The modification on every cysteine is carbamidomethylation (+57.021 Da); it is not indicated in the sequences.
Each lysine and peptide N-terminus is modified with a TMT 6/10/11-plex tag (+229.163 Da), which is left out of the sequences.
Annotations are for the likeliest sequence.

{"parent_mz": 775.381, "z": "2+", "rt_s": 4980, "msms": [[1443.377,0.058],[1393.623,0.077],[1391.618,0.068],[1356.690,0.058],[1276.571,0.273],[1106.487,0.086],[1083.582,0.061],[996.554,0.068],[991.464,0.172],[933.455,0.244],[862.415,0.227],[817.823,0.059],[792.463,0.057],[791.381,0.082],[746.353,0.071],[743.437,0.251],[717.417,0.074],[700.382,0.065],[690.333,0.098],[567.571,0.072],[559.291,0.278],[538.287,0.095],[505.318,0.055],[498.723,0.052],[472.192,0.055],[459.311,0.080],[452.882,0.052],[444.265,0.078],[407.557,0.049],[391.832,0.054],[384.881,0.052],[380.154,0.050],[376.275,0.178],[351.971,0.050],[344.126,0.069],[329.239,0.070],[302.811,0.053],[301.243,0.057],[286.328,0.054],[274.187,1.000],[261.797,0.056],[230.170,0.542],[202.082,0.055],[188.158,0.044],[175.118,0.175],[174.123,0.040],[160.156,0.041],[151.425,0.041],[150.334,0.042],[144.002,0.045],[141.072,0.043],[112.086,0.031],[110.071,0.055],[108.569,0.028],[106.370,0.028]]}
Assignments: y2 (274.187) | cleaved tag (230.170) | b3 (559.291) | b10 (1276.571) | b7 (933.455) | b6 (862.415) | y1 (175.118) | y9 (991.464) | b4 (690.333) | y10 (1106.487) | b5 (791.381) | b2 (444.265) | b1 (329.239) | PMD internal (344.126) | a1 (301.243) | immonium R-NH3 (112.086)
First choice: VDDMTAAPMDVR, probability 0.99
Modifications: only the fixed ones
Chemical formula: C61[13C]4H109N16[15N]O22S2
Calculated monoisotopic mass: 1548.7479 Da
Cleavages seen: 9 of 11
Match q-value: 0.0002
Species: Felis catus
Order not fixed by the main ion series: P8-D10

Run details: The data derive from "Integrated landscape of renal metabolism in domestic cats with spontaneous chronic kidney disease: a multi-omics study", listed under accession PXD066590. Sample from Felis catus. The sample was digested using trypsin. Analysis was carried out on Orbitrap Fusion Lumos.